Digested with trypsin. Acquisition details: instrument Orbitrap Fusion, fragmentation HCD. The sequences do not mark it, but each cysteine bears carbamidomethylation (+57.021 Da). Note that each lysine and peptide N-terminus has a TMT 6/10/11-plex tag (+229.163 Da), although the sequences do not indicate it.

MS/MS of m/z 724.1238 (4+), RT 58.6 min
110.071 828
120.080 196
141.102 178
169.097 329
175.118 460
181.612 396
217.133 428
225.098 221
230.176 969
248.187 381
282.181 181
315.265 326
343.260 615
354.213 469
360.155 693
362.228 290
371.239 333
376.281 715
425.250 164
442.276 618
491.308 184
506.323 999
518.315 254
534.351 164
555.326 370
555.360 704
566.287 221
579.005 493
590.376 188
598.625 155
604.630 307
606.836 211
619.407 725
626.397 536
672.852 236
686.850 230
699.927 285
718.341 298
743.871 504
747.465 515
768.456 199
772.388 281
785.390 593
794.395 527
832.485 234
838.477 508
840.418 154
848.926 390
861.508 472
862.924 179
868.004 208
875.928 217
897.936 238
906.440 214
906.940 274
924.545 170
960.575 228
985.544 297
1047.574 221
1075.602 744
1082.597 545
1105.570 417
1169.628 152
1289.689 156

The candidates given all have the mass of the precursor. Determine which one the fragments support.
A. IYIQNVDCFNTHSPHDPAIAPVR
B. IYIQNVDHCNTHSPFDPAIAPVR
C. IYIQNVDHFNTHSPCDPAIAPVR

Answer: B

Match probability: 99%
Fragment matches: 110.071 [Imm-H], 120.080 [Imm-F], 141.102 [internal PA-CO], 169.097 [internal PA], 175.118 [y1], 225.098 [internal HS], 282.181 [internal PAI], 315.265 [a1], 343.260 [b1], 354.213 [y3-NH3], 360.155 [internal PFD], 362.228 [y7++], 371.239 [y3], 425.250 [y4-NH3], 442.276 [y4], 506.323 [b2], 555.360 [y5], 604.630 [b13+++], 606.836 [b8++], 619.407 [b3], 626.397 [y6], 686.850 [b9++], 743.871 [b10++], 747.465 [b4], 785.390 [b11-H2O++], 794.395 [b11++], 838.477 [y8], 861.508 [b5], 862.924 [b12++], 897.936 [b13-NH3++], 906.440 [b13++], 906.940 [b13++ iso1], 960.575 [b6], 985.544 [y9], 1075.602 [b7], 1082.597 [y10], 1169.628 [y11], 1289.689 [y12-NH3]